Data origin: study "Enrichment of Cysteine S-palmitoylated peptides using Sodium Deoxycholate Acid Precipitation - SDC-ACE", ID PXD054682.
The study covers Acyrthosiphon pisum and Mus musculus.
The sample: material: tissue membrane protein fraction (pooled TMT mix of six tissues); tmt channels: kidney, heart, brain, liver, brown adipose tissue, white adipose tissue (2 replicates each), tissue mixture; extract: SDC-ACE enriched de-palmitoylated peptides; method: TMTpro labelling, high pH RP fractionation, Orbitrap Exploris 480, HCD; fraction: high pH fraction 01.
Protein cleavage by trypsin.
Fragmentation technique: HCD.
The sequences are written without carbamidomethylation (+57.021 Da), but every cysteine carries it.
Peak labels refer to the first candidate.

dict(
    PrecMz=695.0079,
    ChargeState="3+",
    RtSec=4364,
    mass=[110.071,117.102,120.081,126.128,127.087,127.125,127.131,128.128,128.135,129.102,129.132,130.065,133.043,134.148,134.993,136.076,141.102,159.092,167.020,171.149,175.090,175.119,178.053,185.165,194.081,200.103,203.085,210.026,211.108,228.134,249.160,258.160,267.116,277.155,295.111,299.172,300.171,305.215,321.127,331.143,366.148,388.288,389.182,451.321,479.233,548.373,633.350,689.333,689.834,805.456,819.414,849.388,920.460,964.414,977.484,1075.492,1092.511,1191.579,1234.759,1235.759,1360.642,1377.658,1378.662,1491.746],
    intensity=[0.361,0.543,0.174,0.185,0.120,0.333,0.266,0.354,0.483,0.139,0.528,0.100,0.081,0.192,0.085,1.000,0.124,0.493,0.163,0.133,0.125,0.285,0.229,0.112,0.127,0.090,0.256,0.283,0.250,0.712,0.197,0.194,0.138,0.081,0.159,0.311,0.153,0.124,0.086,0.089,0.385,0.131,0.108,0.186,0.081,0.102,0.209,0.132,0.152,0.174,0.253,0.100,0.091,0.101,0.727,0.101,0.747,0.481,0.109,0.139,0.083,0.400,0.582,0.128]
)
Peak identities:
- 136.076: immonium Y
- 1092.511: y10
- 977.484: y9
- 228.134: b2
- 1378.662: y12 iso1
- 159.092: immonium W
- 1191.579: y11
- 1377.658: y12
- 366.148: internal AMY
- 299.172: b3
- 819.414: y7
- 211.108: b2-NH3
- 633.350: y5
- 689.834: y12²⁺ iso1
- 129.102: y1-H2O
- 689.333: y12²⁺
- 1075.492: y10-NH3
- 920.460: y8
- 331.143: internal QAM
- 1360.642: y12-NH3
- 133.043: immonium C(cam)
- 479.233: internal AMYI
Match: VQAMYIWVDGTGEGLRCK (prob. 99%)
Modifications: only the fixed ones
Calculated monoisotopic mass: 2082.0027 Da
Precursor error: -0.4 ppm
Share of listed intensity explained: 48%
Cleavages seen: 9 of 17
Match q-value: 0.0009
Neutral mass: 2082.002 Da
Stretches of unproven order: V1-Q2, M4-I6, G12-E13, G14-K18